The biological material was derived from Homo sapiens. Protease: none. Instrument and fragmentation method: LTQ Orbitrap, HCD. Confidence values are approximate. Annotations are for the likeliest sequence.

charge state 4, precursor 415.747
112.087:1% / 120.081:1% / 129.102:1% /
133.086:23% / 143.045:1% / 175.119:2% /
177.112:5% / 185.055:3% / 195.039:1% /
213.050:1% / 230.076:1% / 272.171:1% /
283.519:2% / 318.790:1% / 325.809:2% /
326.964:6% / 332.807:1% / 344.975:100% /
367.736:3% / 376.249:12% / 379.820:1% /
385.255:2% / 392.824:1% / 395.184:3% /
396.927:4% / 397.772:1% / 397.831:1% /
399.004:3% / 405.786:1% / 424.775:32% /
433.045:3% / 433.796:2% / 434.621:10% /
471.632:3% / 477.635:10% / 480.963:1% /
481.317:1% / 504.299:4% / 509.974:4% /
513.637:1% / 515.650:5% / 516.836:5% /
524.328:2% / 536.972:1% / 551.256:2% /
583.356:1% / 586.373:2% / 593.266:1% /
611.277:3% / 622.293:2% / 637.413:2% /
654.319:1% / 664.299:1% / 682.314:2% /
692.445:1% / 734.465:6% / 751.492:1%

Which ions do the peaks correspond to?
112.087 [immonium R-NH3], 175.119 [y1+], 213.050 [b2-NH3+], 230.076 [b2+], 272.171 [y2+], 283.519 [y7+++], 367.736 [y6-NH3++], 376.249 [y6++], 385.255 [y3+], 396.927 [y10+++], 424.775 [y7++], 434.621 [y11+++], 477.635 [y12+++], 481.317 [y8++], 515.650 [y13+++], 516.836 [y9++], 524.328 [y4-NH3+], 586.373 [y10-NH3++], 611.277 [b5-NH3+], 637.413 [y5-NH3+], 682.314 [b6-NH3+], 734.465 [y6-NH3+], 751.492 [y6+]

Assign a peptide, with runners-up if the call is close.
DNELRALPPLRLPR
Reliability: confident, 99%
Runners-up: n/a

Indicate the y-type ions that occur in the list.
y1, y2, y3, y6, y7, y8, y9, y10, y11, y12 and y13.

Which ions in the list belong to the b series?
b2.